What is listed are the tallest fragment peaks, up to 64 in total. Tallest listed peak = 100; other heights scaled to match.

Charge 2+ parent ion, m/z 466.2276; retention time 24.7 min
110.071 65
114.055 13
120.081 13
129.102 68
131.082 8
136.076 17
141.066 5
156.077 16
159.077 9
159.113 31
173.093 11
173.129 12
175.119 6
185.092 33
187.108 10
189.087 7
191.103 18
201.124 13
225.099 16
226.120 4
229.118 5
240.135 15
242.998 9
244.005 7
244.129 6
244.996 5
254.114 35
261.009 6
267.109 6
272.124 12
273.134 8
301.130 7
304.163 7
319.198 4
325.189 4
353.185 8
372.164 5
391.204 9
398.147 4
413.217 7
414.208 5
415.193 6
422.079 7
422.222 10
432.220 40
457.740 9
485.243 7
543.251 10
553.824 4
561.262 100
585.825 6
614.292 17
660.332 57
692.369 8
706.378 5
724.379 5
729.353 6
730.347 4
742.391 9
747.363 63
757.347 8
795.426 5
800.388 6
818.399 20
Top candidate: (ac)-AASVEQRE
Probability correct: 99%
Modified residues: acetylation on the N-terminus
Formula: C37H62N12O16
Explained intensity: 53%
Species: Homo sapiens
Neutral mass: 930.441 Da
Order not shown by the fragments: R7-E8
Fragment assignments:
304.163,y2
432.220,y3
561.262,y4
660.332,y5
747.363,y6
818.399,y7
114.055,b1
185.092,b2
272.124,b3
414.208,y3-18
415.193,y3-17
543.251,y4-18
729.353,y6-18
800.388,y7-18
254.114,b3-18
353.185,b4-18
244.129,a3
131.082,internal-AS-28
141.066,internal-AS-18
159.077,internal-AS
159.113,internal-SV-28
187.108,internal-SV
201.124,internal-VE-28
229.118,internal-VE
Apparently also in the isolation window: HSFLEKTA (2+), giving y2 191.103, b2 225.099, y3 319.198, b3 372.164, b5 614.292, b6 742.391, y7 795.426

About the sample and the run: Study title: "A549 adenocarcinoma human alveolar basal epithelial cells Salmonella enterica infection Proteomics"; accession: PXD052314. Species in the dataset: Escherichia coli and Homo sapiens. Conditions of this sample: strain: A549; material: cells. The peptides were not produced by a protease digestion step. Spectra were acquired by HCD fragmentation; the instrument was Orbitrap Exploris 480.